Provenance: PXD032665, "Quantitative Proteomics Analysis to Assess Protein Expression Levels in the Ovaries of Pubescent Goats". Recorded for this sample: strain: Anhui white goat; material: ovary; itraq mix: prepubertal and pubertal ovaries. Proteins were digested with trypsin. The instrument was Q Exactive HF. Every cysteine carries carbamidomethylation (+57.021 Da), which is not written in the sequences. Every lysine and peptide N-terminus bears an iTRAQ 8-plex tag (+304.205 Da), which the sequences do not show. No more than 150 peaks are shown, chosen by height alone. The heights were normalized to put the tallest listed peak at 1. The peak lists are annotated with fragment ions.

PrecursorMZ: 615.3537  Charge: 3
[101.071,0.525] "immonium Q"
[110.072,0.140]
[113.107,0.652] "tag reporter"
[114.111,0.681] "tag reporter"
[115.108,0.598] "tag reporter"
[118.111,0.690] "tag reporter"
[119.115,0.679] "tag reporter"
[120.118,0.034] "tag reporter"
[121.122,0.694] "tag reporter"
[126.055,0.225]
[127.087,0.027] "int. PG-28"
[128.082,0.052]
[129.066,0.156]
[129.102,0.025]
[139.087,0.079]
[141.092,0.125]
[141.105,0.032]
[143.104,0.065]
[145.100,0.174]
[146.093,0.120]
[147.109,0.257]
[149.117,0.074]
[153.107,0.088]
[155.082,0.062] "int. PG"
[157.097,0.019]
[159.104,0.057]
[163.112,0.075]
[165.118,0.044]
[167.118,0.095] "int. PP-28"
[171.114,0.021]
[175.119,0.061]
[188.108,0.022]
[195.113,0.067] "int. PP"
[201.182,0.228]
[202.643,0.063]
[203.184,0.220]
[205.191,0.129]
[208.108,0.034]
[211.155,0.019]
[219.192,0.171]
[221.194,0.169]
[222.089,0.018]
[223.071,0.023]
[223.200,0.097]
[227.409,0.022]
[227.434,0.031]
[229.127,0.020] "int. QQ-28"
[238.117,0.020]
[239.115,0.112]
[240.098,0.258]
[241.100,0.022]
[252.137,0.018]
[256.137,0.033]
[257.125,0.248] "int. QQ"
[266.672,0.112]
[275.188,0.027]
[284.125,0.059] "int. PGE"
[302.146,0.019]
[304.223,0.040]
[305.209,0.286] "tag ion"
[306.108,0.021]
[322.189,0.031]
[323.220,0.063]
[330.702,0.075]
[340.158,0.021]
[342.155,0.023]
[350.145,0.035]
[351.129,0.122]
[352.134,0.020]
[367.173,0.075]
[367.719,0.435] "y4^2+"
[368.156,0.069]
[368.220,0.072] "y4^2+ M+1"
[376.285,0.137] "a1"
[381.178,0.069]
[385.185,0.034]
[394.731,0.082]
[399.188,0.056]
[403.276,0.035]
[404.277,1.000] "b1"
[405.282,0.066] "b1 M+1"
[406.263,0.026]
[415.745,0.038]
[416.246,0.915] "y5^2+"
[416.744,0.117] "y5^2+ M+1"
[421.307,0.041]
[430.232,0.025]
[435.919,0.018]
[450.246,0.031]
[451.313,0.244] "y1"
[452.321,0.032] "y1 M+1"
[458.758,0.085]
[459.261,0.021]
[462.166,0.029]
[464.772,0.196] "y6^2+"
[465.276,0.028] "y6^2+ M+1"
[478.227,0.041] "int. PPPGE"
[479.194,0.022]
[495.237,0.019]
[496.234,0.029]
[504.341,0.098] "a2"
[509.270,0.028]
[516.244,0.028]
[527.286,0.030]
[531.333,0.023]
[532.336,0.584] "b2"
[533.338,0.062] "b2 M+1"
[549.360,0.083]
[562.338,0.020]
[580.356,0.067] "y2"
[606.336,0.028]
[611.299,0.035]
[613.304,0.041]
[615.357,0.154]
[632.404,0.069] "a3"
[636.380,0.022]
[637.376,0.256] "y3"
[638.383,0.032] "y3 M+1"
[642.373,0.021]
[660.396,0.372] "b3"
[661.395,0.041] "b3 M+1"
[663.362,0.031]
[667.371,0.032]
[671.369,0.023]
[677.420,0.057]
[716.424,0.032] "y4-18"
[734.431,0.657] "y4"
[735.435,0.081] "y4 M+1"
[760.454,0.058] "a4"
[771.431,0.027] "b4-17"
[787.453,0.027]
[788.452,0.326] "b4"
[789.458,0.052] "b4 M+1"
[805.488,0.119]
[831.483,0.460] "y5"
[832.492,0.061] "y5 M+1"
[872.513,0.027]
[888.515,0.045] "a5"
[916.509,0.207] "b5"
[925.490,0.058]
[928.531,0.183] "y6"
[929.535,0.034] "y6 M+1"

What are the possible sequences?
  VQQQQPPPGEK, 0.99

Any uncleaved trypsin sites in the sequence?
None.

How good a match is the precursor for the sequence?
m/z (calc) = 615.3544; error = -1.1 ppm.